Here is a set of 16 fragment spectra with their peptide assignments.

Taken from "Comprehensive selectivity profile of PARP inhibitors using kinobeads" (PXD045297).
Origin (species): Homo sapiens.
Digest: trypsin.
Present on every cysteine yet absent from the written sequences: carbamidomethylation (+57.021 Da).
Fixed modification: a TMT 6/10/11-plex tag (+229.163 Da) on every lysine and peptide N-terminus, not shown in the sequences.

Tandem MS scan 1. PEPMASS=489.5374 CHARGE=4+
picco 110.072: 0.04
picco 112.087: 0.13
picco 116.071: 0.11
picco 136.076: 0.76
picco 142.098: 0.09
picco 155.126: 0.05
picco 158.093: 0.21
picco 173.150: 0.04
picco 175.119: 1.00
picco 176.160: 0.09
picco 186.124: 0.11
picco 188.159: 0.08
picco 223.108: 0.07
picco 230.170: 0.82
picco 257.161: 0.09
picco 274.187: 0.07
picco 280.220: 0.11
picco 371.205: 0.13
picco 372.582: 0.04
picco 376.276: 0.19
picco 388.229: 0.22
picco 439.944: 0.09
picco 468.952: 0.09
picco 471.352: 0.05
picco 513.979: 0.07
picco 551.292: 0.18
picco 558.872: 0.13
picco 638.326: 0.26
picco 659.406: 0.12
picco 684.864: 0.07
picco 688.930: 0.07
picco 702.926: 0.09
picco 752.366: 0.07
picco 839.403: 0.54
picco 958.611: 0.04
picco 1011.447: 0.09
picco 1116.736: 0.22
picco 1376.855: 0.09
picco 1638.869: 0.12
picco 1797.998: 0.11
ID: KKGDSNSYNVR
Estimated confidence: confident, 99%
Error: +0.0 ppm; Share of listed intensity explained: 77%; Species: Homo sapiens; Order taken from the database: G3-D4
Peak labels:
175.12,y1
274.19,y2
388.23,y3
551.29,y4
638.33,y5
752.37,y6
839.40,y7
1011.45,y9
684.86,y10(2+)
1116.74,b4
558.87,b4(2+)
659.41,b6(2+)
439.94,b6(3+)
702.93,b7(2+)
468.95,b7(3+)
158.09,y1-NH3
257.16,y2-NH3
371.21,y3-NH3
112.09,Imm-R-NH3
136.08,Imm-Y
230.17,tag ion

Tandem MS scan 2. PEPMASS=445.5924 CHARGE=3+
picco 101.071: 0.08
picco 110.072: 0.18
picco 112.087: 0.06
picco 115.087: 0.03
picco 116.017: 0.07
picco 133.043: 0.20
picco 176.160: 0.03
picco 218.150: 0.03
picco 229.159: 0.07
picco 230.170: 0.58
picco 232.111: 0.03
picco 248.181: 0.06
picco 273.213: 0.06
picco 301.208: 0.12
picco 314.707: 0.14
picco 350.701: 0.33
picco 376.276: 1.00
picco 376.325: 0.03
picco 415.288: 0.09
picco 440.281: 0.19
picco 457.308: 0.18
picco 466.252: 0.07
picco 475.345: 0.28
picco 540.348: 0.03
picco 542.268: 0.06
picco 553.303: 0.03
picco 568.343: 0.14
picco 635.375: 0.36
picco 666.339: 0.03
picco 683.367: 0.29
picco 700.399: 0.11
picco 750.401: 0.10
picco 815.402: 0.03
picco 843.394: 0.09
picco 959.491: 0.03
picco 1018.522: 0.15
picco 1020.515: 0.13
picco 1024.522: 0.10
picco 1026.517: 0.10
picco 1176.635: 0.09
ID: ARQDCVK
Estimated confidence: confident, 99%
Error: +0.9 ppm; Share of listed intensity explained: 74%; Species: Homo sapiens; Order taken from the database: none
Peak labels:
376.28,y1
475.35,y2
635.38,y3
750.40,y4
301.21,b1
457.31,b2
229.16,b2(2+)
700.40,b4
350.70,b4(2+)
959.49,b6
440.28,b2-NH3
568.34,b3-NH3
683.37,b4-NH3
843.39,b5-NH3
273.21,a1
101.07,Imm-Q
112.09,Imm-R-NH3
133.04,Imm-C(cam)
230.17,tag ion

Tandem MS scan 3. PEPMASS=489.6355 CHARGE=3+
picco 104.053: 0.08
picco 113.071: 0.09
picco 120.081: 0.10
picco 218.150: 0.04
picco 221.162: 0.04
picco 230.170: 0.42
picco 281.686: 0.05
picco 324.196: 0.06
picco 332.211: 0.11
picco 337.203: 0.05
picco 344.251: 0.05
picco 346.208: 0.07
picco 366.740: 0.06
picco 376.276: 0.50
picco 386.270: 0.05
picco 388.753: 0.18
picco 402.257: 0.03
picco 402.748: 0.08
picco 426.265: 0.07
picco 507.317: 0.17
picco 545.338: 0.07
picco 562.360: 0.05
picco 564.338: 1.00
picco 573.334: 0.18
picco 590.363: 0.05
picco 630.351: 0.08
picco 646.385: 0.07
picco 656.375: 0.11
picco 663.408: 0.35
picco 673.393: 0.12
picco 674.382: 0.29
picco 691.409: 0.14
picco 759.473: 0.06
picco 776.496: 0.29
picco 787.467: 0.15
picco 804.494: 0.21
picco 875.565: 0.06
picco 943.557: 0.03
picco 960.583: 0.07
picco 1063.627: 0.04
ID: RGFTLVGMK
Estimated confidence: confident, 99%
Error: +0.1 ppm; Share of listed intensity explained: 85%; Species: Homo sapiens; Order taken from the database: G2-F3
Peak labels:
376.28,y1
507.32,y2
564.34,y3
663.41,y4
332.21,y4(2+)
776.50,y5
388.75,y5(2+)
386.27,b1
590.36,b3
691.41,b4
346.21,b4(2+)
804.49,b5
402.75,b5(2+)
960.58,b7
646.39,y4-NH3
1063.63,y8-H2O
426.27,b2-NH3
573.33,b3-NH3
673.39,b4-H2O
674.38,b4-NH3
337.20,b4-H2O(2+)
787.47,b5-NH3
943.56,b7-NH3
104.05,Imm-M
120.08,Imm-F
230.17,tag ion

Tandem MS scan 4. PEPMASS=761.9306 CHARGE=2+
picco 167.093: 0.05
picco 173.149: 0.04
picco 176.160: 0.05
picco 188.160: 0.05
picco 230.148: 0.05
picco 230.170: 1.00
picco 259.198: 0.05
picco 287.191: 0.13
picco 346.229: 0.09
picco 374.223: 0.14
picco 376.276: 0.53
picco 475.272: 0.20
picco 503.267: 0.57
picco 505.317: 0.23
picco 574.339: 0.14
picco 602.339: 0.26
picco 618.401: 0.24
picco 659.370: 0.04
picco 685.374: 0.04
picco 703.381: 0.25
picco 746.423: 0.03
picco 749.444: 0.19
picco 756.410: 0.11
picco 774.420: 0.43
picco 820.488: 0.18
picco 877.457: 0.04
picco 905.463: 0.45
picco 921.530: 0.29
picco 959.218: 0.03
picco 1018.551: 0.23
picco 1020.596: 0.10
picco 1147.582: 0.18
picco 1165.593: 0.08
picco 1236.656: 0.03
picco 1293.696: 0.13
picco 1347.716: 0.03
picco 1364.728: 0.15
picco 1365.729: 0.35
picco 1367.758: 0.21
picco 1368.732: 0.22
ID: GSEVTAMLEK
Estimated confidence: confident, 99%
Error: -0.8 ppm; Share of listed intensity explained: 80%; Species: Homo sapiens; Order taken from the database: none
Peak labels:
376.28,y1
505.32,y2
618.40,y3
749.44,y4
820.49,y5
921.53,y6
1020.60,y7
1236.66,y9
287.19,b1
374.22,b2
503.27,b3
602.34,b4
703.38,b5
774.42,b6
905.46,b7
1018.55,b8
1147.58,b9
685.37,b5-H2O
756.41,b6-H2O
259.20,a1
346.23,a2
475.27,a3
574.34,a4
746.42,a6
230.17,tag ion

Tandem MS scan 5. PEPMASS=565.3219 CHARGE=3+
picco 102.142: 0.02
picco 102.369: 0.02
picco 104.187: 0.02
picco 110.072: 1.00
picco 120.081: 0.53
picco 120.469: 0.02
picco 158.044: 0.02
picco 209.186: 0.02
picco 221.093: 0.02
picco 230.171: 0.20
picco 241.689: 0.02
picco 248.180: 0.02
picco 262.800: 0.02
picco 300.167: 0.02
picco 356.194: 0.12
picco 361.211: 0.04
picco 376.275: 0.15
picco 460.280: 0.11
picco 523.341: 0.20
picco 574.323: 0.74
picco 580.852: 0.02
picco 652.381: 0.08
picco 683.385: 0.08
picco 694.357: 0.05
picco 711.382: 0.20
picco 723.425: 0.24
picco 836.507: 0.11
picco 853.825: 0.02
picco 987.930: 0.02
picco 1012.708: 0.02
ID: MVNHFIAEFK
Estimated confidence: confident, 99%
Error: +0.7 ppm; Share of listed intensity explained: 93%; Species: Homo sapiens; Order taken from the database: none
Peak labels:
376.28,y1
523.34,y2
652.38,y3
723.43,y4
836.51,y5
361.21,b1
460.28,b2
574.32,b3
711.38,b4
356.19,b4(2+)
694.36,b4-NH3
683.39,a4
110.07,Imm-H
120.08,Imm-F
230.17,tag ion

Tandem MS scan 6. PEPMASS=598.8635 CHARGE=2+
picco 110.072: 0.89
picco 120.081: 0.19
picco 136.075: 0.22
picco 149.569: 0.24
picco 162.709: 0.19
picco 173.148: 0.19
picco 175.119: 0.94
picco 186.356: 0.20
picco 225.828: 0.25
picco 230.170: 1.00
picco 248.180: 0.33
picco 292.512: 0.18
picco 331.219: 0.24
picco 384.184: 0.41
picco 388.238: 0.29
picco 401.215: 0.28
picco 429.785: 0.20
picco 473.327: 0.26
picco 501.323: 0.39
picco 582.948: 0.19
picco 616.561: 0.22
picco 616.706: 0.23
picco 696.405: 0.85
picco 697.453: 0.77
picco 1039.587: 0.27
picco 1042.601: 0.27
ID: TGLPVVPER
Estimated confidence: confident, 98%
Error: -0.3 ppm; Share of listed intensity explained: 56%; Species: Homo sapiens; Order taken from the database: P4-V5, P7-E8
Peak labels:
175.12,y1
401.22,y3
696.41,y6
331.22,b1
388.24,b2
501.32,b3
697.45,b5
384.18,y3-NH3
473.33,a3
230.17,tag ion

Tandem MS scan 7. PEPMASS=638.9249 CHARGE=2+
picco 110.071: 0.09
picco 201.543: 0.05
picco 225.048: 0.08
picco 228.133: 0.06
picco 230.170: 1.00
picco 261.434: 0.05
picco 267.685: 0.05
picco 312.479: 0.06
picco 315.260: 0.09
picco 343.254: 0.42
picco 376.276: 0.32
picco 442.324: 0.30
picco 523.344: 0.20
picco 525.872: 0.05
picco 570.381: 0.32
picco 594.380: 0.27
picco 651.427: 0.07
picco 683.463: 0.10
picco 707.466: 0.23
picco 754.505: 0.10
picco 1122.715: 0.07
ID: LVQIAFK
Estimated confidence: confident, 99%
Error: +2.5 ppm; Share of listed intensity explained: 86%; Species: Homo sapiens; Order taken from the database: none
Peak labels:
376.28,y1
523.34,y2
594.38,y3
707.47,y4
343.25,b1
442.32,b2
570.38,b3
683.46,b4
754.51,b5
315.26,a1
228.13,int(VQ)
230.17,tag ion

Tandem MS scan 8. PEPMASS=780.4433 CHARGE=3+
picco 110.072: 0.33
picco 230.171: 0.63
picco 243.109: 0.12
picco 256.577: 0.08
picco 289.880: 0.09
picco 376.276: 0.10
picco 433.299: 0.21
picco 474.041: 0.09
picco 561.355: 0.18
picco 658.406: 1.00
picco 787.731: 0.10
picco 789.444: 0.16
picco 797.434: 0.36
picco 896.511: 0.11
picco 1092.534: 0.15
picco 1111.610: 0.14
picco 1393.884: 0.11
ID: HTLSEVTNQLVVMPGAGK
Estimated confidence: fairly confident, 90%
Error: -0.2 ppm; Share of listed intensity explained: 84%; Species: Homo sapiens; Order taken from the database: H1-E5, T7-N8, Q9-V12, G15-A16
Peak labels:
376.28,y1
433.30,y2
561.36,y4
658.41,y5
789.44,y6
797.43,b5
896.51,b6
1111.61,b8
243.11,int(NQ)
110.07,Imm-H
230.17,tag ion

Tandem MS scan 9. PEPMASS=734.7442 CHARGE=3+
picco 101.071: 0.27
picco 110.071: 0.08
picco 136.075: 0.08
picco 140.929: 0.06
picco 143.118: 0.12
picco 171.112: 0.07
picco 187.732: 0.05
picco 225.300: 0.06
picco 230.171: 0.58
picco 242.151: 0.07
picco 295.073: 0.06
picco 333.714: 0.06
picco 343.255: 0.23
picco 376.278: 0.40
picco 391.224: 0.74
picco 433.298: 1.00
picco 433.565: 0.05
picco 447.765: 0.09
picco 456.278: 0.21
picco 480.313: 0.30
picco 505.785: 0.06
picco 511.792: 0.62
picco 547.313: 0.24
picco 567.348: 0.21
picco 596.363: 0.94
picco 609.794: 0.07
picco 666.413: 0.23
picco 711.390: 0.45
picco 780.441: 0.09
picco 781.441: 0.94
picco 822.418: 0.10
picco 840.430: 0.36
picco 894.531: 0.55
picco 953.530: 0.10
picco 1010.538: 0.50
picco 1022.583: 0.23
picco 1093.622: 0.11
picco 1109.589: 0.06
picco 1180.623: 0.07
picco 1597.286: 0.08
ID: IHSVDLQAVGLEDYGK
Estimated confidence: confident, 99%
Error: +0.5 ppm; Share of listed intensity explained: 90%; Species: Homo sapiens; Order taken from the database: G10-L11
Peak labels:
376.28,y1
433.30,y2
596.36,y3
711.39,y4
840.43,y5
1010.54,y7
343.26,b1
480.31,b2
567.35,b3
666.41,b4
333.71,b4(2+)
781.44,b5
391.22,b5(2+)
894.53,b6
447.77,b6(2+)
1022.58,b7
511.79,b7(2+)
1093.62,b8
547.31,b8(2+)
822.42,y5-H2O
143.12,int(AV-CO)
171.11,int(AV)
242.15,int(LQ)
101.07,Imm-Q
110.07,Imm-H
136.08,Imm-Y
230.17,tag ion

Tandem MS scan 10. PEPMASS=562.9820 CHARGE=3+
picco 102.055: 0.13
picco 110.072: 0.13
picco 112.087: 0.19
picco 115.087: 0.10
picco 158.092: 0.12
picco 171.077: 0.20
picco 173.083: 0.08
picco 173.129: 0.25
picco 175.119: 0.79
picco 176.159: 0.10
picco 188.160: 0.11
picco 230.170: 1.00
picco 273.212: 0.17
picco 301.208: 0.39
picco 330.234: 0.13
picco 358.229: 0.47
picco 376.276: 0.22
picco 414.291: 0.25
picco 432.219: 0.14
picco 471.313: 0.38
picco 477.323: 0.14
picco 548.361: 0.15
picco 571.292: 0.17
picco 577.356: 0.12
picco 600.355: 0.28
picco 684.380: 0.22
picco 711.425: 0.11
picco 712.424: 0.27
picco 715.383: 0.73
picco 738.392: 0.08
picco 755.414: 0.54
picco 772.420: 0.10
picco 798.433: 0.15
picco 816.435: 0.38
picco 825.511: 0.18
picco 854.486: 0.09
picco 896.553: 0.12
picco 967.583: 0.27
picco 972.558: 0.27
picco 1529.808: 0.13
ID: QLEDTVALRQER
Estimated confidence: confident, 99%
Error: -1.3 ppm; Share of listed intensity explained: 61%; Species: Homo sapiens; Order taken from the database: V6-R9, Q10-E11
Peak labels:
175.12,y1
432.22,y3
972.56,y8
358.23,b1
471.31,b2
600.36,b3
715.38,b4
816.44,b5
158.09,y1-NH3
571.29,y4-NH3
684.38,y5-NH3
755.41,y6-NH3
854.49,y7-NH3
330.23,a1
102.06,Imm-E
112.09,Imm-R-NH3
230.17,tag ion

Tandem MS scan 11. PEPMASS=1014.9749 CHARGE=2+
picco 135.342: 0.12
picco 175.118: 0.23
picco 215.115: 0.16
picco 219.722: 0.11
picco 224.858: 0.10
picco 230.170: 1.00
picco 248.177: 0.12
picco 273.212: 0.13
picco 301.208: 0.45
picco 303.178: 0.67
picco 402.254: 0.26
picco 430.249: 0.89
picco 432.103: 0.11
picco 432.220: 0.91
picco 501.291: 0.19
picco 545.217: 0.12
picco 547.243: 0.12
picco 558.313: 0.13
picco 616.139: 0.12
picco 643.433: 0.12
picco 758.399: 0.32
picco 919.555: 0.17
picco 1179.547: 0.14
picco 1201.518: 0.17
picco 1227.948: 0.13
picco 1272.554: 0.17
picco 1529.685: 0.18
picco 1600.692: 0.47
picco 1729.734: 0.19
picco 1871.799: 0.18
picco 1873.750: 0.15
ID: AEAGAEAGGGAGPGAEDEAGR
Estimated confidence: fairly confident, 90%
Error: +0.3 ppm; Share of listed intensity explained: 66%; Species: Homo sapiens; Order taken from the database: A5-E6, A7-E16, A19-G20
Peak labels:
175.12,y1
303.18,y3
432.22,y4
547.24,y5
301.21,b1
430.25,b2
501.29,b3
558.31,b4
758.40,b6
215.12,y2-NH3
273.21,a1
402.25,a2
230.17,tag ion

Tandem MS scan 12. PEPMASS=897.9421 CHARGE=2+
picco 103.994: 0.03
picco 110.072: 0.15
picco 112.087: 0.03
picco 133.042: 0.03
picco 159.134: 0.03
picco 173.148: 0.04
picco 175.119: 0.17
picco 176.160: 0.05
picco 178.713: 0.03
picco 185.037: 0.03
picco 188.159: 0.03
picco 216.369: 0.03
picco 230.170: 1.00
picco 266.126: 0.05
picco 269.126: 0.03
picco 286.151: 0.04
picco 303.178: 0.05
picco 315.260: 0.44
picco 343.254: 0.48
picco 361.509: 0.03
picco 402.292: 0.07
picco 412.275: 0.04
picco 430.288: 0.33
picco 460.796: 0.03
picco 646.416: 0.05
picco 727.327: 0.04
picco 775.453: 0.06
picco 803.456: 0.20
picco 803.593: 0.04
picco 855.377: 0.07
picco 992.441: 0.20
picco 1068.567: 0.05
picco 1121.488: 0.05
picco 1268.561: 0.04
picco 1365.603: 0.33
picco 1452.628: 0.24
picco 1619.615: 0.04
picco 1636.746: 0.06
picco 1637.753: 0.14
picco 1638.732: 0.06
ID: ISPFEHQTYCQR
Estimated confidence: confident, 99%
Error: -1.4 ppm; Share of listed intensity explained: 85%; Order taken from the database: T8-C10
Peak labels:
175.12,y1
303.18,y2
727.33,y5
855.38,y6
992.44,y7
1121.49,y8
1268.56,y9
1365.60,y10
1452.63,y11
343.25,b1
430.29,b2
803.46,b5
1068.57,b7
286.15,y2-NH3
412.28,b2-H2O
315.26,a1
402.29,a2
775.45,a5
266.13,int(HQ)
110.07,Imm-H
112.09,Imm-R-NH3
133.04,Imm-C(cam)
230.17,tag ion

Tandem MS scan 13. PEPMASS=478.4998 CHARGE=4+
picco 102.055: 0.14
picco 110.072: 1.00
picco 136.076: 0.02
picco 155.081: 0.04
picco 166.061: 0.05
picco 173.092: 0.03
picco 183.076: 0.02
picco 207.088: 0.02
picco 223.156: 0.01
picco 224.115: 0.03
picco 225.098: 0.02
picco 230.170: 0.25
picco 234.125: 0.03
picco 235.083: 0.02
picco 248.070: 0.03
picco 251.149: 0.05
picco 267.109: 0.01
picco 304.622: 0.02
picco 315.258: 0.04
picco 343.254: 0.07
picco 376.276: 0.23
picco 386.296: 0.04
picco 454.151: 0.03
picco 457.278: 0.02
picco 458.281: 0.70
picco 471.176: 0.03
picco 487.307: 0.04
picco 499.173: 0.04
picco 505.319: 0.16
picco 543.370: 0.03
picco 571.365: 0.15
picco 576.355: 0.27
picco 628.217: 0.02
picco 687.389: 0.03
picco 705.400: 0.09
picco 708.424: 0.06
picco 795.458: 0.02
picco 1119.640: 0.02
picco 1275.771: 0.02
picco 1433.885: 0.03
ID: IDIHSCNHEAEK
Estimated confidence: confident, 99%
Error: -1.1 ppm; Share of listed intensity explained: 88%; Species: Homo sapiens; Order taken from the database: C6-H8
Peak labels:
376.28,y1
505.32,y2
576.36,y3
705.40,y4
343.25,b1
458.28,b2
571.37,b3
708.42,b4
795.46,b5
487.31,y2-H2O
687.39,y4-H2O
315.26,a1
543.37,a3
207.09,int(HS-H2O)
223.16,int(IH-CO)
225.10,int(HS)
248.07,int(SC)
251.15,int(IH)
267.11,int(HE)
499.17,int(HSCN)
102.06,Imm-E
110.07,Imm-H
230.17,tag ion

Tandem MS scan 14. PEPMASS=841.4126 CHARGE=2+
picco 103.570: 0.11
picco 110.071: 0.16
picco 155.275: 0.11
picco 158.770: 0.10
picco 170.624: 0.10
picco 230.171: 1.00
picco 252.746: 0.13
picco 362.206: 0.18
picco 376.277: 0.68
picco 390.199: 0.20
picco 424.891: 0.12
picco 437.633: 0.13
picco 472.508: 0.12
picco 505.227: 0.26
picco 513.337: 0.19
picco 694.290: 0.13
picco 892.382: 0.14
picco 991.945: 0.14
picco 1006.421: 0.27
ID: CDGCGLNYHK
Estimated confidence: confident, 99%
Error: -0.7 ppm; Share of listed intensity explained: 72%; Species: Homo sapiens; Order taken from the database: G3-L6
Peak labels:
376.28,y1
513.34,y2
390.20,b1
505.23,b2
892.38,b6
1006.42,b7
362.21,a1
110.07,Imm-H
230.17,tag ion

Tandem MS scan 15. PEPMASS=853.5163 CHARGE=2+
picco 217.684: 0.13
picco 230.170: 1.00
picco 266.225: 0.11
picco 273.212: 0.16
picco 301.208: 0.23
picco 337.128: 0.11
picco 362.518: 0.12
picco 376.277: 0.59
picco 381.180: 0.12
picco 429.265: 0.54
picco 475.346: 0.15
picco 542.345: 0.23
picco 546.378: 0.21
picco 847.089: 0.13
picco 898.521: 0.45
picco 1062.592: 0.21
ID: AQLLNEYVAVK
Estimated confidence: confident, 99%
Error: +0.0 ppm; Share of listed intensity explained: 79%; Species: Homo sapiens; Order taken from the database: L4-E6, Y7-V8
Peak labels:
376.28,y1
475.35,y2
546.38,y3
301.21,b1
429.27,b2
542.35,b3
898.52,b6
273.21,a1
230.17,tag ion

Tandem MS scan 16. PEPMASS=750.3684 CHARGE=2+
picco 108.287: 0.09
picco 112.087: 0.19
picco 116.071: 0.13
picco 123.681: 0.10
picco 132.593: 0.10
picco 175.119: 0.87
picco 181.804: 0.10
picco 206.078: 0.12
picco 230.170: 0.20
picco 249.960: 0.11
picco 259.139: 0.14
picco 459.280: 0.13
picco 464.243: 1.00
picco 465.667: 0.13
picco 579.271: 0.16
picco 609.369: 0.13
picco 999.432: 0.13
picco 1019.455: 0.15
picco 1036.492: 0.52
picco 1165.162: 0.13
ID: DRGSFEDSTTR
Estimated confidence: fairly confident, 90%
Error: +0.5 ppm; Share of listed intensity explained: 72%; Species: Homo sapiens; Order taken from the database: D1-R2, G3-E6, S8-T10
Peak labels:
175.12,y1
464.24,y4
579.27,y5
999.43,y9
1036.49,b7
259.14,y2-NH3
1019.46,b7-NH3
112.09,Imm-R-NH3
230.17,tag ion